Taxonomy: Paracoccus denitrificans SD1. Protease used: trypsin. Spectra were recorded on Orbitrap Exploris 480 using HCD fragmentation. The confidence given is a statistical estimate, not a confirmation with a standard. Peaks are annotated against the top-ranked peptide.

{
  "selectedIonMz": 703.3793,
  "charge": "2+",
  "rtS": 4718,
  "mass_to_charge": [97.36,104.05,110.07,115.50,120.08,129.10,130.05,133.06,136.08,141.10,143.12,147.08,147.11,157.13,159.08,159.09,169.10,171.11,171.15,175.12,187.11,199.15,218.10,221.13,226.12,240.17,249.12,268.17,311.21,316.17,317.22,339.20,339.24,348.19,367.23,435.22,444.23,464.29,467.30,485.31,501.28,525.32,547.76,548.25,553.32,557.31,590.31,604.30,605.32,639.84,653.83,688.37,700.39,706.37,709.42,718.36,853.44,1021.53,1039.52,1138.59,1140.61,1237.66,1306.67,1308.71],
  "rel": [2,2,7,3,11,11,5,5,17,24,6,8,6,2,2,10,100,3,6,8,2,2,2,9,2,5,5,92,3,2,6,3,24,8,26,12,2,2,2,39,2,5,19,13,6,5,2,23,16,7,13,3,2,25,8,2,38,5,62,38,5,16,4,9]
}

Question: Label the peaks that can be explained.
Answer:
ion	m/z
y1 +K	147.11
y4 +GSG	348.19
y5 +S	435.22
y7 +GL	605.32
y8 +T	706.37
y9 +F	853.44
y10 +W	1039.52
y11 +V	1138.59
y12 +V	1237.66
y13 +A	1308.71
b2 +PA	169.10
b3 +V	268.17
b4 +V	367.23
b5 +W	553.32
b6 +F	700.39
y1-H2O	129.10
y2-NH3	187.11
y8-H2O	688.37
y10-H2O	1021.53
a2	141.10
a3	240.17
a4	339.24
a5	525.32
int(AV-CO)	143.12
int(TG)	159.08
int(AV)	171.11
int(VV-CO)	171.15
int(VV)	199.15
int(FT-CO)	221.13
int(FT)	249.12
immonium F	120.08
immonium W	159.09

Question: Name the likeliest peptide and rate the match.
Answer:
  PAVVWFTGLSGSGK (near certain)

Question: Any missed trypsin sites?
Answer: Zero.

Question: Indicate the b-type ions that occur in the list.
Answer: b2, b3, b4, b5 and b6.

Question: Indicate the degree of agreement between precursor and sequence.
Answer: The computed m/z is 703.3774; the error is therefore +2.8 ppm.

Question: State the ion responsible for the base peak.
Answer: That peak, m/z 169.10, is b2: the first 2 residues (PA), charge 1+.